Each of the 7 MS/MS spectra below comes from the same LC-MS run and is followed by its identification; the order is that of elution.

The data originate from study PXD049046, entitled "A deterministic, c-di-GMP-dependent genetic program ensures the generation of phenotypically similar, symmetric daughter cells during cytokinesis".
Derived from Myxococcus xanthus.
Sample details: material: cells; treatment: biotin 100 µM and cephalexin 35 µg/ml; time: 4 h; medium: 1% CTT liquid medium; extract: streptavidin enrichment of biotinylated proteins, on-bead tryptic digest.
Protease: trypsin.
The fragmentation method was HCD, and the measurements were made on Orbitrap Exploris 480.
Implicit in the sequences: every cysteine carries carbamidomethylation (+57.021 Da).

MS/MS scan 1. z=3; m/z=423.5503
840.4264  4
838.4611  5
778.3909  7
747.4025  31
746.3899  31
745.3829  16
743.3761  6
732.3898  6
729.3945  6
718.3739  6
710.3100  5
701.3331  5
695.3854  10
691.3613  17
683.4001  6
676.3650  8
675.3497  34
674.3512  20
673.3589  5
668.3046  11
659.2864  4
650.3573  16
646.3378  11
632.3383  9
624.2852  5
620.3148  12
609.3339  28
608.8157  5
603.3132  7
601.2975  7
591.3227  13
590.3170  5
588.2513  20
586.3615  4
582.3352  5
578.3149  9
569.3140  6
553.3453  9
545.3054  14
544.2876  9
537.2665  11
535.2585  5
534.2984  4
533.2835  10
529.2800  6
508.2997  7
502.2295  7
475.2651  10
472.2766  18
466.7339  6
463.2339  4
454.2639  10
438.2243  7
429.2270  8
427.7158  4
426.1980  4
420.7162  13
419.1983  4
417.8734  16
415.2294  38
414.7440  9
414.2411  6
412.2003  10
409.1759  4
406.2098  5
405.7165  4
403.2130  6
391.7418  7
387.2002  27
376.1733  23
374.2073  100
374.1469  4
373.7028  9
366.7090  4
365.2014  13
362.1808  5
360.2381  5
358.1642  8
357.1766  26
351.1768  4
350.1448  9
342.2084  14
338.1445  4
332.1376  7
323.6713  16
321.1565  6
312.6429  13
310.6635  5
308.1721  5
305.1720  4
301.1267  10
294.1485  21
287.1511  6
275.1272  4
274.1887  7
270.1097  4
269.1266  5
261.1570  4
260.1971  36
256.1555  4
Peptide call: KYHPDVNPGNK
Conf.: probable, 90%
PTMs: none
Protein: Chaperone protein DnaJ (dnaJ, Q8KRC9)
Protein's organism: Myxococcus xanthus
Stretches of unproven order: K1-H3, P8-G9, N10-K11
Ion assignments: y2 at 261.1570, b5-NH3(2+) at 312.6429, b5(2+) at 321.1565, b6-NH3(2+) at 362.1808, b3-NH3 at 412.2003, y4 at 415.2294, parent-NH3(3+) at 417.8734, b7-NH3(2+) at 419.1983, y8(2+) at 420.7162, b7(2+) at 427.7158, b3 at 429.2270, y5 at 529.2800, b5-NH3 at 624.2852, y7 at 743.3761, y8 at 840.4264
Probably co-isolated: VAEGDVVR/2 at m/z 422.73, with y2 at 274.1887, b4 at 357.1766, y5 at 545.3054, y6 at 674.3512, y7 at 745.3829

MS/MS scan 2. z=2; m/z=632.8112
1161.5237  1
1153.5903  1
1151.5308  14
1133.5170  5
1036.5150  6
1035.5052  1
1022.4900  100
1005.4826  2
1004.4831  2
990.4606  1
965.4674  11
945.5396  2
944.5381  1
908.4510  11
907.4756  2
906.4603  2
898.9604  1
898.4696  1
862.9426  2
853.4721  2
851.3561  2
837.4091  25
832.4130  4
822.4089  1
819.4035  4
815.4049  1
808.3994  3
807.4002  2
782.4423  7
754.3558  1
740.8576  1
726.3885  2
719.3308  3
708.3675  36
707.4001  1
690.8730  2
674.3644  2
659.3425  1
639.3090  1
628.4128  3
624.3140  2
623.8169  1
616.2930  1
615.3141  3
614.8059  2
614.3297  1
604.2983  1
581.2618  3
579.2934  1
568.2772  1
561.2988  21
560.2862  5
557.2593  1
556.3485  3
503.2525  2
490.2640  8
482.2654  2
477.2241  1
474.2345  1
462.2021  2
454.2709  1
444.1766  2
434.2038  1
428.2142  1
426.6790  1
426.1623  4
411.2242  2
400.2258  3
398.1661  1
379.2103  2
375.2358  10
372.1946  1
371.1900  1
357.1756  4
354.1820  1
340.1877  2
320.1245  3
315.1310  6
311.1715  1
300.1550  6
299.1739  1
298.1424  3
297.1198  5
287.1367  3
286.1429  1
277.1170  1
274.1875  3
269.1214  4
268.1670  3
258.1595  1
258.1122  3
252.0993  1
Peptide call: LEGGAEFADTVR
Conf.: secure, 99%
PTMs: none
Protein: 3-methyl-2-oxobutanoate hydroxymethyltransferase (panB, Q1DAN9)
Protein's organism: Myxococcus xanthus
Stretches of unproven order: V11-R12
Ion assignments: y2 at 274.1875, internal-EF at 277.1170, b3 at 300.1550, internal-EGGA at 315.1310, b4 at 357.1756, y3 at 375.2358, b5 at 428.2142, y9-H2O(2+) at 474.2345, y4 at 490.2640, b6 at 557.2593, y5 at 561.2988, y6 at 708.3675, y7-H2O at 819.4035, y7 at 837.4091, y8 at 908.4510, y9 at 965.4674, y10-H2O at 1004.4831, y10-H2O 13C at 1005.4826, y10 at 1022.4900, y11-H2O at 1133.5170, y11 at 1151.5308

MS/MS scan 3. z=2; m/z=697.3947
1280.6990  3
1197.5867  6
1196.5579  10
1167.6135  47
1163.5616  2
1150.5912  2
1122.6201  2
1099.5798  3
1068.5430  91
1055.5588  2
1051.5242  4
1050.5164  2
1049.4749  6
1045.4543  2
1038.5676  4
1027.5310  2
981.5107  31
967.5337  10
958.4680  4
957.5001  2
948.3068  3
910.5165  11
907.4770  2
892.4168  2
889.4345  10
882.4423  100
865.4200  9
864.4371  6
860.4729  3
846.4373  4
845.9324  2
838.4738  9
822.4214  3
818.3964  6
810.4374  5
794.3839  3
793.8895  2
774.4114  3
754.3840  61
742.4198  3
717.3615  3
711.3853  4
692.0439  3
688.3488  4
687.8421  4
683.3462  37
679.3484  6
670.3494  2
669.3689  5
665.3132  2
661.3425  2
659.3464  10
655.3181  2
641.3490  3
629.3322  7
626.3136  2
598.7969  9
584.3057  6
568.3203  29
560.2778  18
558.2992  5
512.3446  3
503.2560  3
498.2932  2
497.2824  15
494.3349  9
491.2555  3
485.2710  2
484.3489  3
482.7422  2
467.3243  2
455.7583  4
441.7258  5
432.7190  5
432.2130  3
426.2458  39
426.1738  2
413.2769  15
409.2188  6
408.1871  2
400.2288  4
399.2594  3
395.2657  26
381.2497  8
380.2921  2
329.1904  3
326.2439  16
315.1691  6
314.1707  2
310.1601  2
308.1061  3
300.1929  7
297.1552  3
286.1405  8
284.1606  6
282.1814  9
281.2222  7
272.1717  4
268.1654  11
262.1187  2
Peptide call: ILVSVQADAAPGPR
Conf.: secure, 99%
PTMs: none
Protein: Uncharacterized protein (MXAN_2365, Q1D9T8)
Protein's organism: Myxococcus xanthus
Stretches of unproven order: P13-R14
Ion assignments: y2 at 272.1717, internal-LVS-H2O at 282.1814, internal-AAPG at 297.1552, internal-LVS at 300.1929, internal-SVQ at 315.1691, b3 at 326.2439, y3 at 329.1904, b4-H2O at 395.2657, internal-LVSV at 399.2594, y4-NH3 at 409.2188, b4 at 413.2769, y4 at 426.2458, y9-H2O(2+) at 432.7190, y9(2+) at 441.7258, y10-NH3(2+) at 482.7422, a5 at 484.3489, y10(2+) at 491.2555, b5-H2O at 494.3349, y5 at 497.2824, b5 at 512.3446, y6 at 568.3203, y12(2+) at 584.3057, y7 at 683.3462, y8 at 754.3840, y9-H2O at 864.4371, y9-NH3 at 865.4200, y9 at 882.4423, y10 at 981.5107, y11-NH3 at 1051.5242, y11 at 1068.5430, b12 at 1122.6201, y12-NH3 at 1150.5912, y12 at 1167.6135, y13 at 1280.6990

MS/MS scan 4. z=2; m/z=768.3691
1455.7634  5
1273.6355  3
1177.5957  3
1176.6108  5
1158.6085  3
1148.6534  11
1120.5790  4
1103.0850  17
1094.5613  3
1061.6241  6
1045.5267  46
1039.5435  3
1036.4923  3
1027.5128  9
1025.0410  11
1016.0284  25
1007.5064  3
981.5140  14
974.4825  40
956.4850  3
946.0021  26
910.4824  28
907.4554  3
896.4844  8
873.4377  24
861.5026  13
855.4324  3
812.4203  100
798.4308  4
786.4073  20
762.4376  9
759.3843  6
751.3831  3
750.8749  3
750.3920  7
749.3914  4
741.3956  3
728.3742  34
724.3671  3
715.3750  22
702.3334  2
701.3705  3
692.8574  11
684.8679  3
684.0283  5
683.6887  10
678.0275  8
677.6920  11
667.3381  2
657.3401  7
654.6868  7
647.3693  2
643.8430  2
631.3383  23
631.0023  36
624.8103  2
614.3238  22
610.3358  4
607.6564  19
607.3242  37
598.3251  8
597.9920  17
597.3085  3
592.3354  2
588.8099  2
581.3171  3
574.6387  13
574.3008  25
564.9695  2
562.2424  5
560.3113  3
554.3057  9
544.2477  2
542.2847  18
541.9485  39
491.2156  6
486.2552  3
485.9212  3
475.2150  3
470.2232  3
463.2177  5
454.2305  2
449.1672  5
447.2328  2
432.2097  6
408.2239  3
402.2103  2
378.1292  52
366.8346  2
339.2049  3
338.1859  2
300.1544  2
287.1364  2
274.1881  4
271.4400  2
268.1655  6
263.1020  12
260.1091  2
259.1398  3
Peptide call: DFDIATSATPNEVR
Conf.: secure, 99%
PTMs: none
Protein: Poly(A) polymerase I (pcnB, A0A7Y4IMJ6)
Protein's organism: Myxococcus xanthus
Stretches of unproven order: D1-F2, P10-E12, V13-R14
Ion assignments: b2 at 263.1020, y2 at 274.1881, internal-DIA at 300.1544, b3 at 378.1292, a4 at 463.2177, b4 at 491.2156, b5 at 562.2424, y5 at 614.3238, y13-NH3(2+) at 702.3334, y6 at 715.3750, y7 at 786.4073, y8-H2O at 855.4324, y8 at 873.4377, y9-H2O at 956.4850, y9 at 974.4825, y10-H2O at 1027.5128, y10 at 1045.5267, y11 at 1158.6085, y12 at 1273.6355

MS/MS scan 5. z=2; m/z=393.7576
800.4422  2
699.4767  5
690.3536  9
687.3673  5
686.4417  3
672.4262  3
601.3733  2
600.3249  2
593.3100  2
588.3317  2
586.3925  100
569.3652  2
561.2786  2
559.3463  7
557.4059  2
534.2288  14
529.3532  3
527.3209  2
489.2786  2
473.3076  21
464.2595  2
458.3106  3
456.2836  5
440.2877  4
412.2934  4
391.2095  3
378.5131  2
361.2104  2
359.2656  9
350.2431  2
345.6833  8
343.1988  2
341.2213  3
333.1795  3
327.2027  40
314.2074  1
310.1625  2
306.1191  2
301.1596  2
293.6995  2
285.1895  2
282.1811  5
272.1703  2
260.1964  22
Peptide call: SLLNVIK
Conf.: secure, 99%
PTMs: none
Protein: DNA gyrase subunit A (gyrA, A0A7Y4MRZ6)
Protein's organism: Myxococcus xanthus
Stretches of unproven order: I6-K7
Ion assignments: y2 at 260.1964, y5-NH3(2+) at 285.1895, y5(2+) at 293.6995, b3 at 314.2074, internal-LNV at 327.2027, internal-LLN at 341.2213, y6(2+) at 350.2431, y3 at 359.2656, internal-LLNV at 440.2877, y4-NH3 at 456.2836, y4 at 473.3076, b5 at 527.3209, y5-NH3 at 569.3652, y5 at 586.3925, y6 at 699.4767

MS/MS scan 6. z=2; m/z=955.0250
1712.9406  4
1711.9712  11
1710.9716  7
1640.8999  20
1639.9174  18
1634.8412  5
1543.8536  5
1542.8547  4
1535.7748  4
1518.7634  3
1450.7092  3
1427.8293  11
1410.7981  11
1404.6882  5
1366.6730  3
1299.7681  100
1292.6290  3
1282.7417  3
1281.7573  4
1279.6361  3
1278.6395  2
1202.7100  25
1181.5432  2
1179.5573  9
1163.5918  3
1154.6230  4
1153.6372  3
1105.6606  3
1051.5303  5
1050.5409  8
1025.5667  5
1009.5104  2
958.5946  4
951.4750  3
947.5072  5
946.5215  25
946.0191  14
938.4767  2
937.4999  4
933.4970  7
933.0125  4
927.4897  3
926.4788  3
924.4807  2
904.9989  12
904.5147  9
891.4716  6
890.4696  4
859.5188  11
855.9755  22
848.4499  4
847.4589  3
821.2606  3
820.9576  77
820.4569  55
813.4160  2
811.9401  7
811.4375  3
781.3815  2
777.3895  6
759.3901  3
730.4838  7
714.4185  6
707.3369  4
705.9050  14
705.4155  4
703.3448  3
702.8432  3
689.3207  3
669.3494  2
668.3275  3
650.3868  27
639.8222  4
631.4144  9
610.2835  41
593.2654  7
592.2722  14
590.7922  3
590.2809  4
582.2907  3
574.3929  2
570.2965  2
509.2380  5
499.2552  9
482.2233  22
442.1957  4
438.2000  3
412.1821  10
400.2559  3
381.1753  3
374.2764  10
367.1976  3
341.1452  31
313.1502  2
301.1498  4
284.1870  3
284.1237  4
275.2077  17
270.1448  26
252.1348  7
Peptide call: TPAPDQPPFVEVGSIVKK
Conf.: secure, 98%
PTMs: none
Protein: Biotin carboxyl carrier protein of acetyl-CoA carboxylase (accB, Q1D0B8)
Protein's organism: Myxococcus xanthus
Stretches of unproven order: T1-P2, S14-I15
Ion assignments: b3-H2O at 252.1348, b3 at 270.1448, y2 at 275.2077, internal-APD at 284.1237, internal-PDQ at 341.1452, b4 at 367.1976, y3 at 374.2764, internal-PAPD at 381.1753, internal-APDQ at 412.1821, internal-PDQP at 438.2000, b5 at 482.2233, internal-PAPDQ at 509.2380, internal-PPFVE at 570.2965, y5 at 574.3929, a6 at 582.2907, b6-H2O at 592.2722, b6 at 610.2835, y6 at 631.4144, y12(2+) at 650.3868, b7-H2O at 689.3207, y13-H2O(2+) at 705.4155, y13-NH3(2+) at 705.9050, b7 at 707.3369, y13(2+) at 714.4185, y7 at 730.4838, y15-NH3(2+) at 811.9401, y15(2+) at 820.4569, y15(2+) 13C at 820.9576, y16-NH3(2+) at 847.4589, y16(2+) at 855.9755, y8 at 859.5188, parent-H2O(2+) at 946.0191, parent-NH3(2+) at 946.5215, y9 at 958.5946, y10 at 1105.6606, y11 at 1202.7100, b12 at 1278.6395, b12 13C at 1279.6361, y12-H2O at 1281.7573, y12-NH3 at 1282.7417, y12 at 1299.7681, b14-H2O at 1404.6882, y13-NH3 at 1410.7981, y13 at 1427.8293, b15 at 1535.7748, y14 at 1542.8547, y14 13C at 1543.8536, b16 at 1634.8412, y15 at 1639.9174

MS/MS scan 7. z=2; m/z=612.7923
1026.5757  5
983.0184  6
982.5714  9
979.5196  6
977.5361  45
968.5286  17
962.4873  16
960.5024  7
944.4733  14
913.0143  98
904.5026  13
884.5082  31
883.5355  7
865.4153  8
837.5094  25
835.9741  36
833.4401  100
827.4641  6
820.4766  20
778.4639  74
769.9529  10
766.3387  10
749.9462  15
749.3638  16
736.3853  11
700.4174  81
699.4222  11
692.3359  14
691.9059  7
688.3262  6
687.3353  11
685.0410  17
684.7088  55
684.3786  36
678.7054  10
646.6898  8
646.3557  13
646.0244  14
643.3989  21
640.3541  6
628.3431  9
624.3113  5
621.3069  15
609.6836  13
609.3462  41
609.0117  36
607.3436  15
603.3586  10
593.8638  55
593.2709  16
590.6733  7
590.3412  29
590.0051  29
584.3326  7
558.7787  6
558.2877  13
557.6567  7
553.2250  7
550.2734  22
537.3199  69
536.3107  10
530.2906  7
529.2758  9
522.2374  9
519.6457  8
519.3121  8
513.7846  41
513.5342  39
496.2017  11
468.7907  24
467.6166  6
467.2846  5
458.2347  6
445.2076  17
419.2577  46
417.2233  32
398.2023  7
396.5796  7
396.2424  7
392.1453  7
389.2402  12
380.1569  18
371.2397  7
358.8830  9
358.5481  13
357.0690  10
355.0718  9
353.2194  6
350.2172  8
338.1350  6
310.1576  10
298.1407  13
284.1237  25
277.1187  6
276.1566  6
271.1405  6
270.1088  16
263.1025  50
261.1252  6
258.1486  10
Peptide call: DFEPEAFIEK
Conf.: secure, 99%
PTMs: none
Stretches of unproven order: D1-F2, E9-K10
Ion assignments: y2-H2O at 258.1486, b2 at 263.1025, y2 at 276.1566, y3 at 389.2402, b3 at 392.1453, y7(2+) at 417.2233, y4 at 536.3107, y5 at 607.3436, y6 at 736.3853, y7 at 833.4401, y8-H2O at 944.4733, y8 at 962.4873